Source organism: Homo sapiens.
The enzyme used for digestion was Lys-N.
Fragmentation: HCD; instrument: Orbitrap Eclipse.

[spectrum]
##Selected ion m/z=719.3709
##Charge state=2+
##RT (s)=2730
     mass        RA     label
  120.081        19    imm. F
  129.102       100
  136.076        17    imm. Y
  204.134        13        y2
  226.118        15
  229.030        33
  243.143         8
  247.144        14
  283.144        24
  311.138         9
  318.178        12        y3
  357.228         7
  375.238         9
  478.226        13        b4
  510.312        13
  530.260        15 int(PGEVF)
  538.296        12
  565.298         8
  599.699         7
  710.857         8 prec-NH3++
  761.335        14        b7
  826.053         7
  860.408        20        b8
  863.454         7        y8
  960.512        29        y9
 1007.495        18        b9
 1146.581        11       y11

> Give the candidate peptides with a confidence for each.
KYGEPGEVFINKG
ID confidence: 0.99
Other contenders: -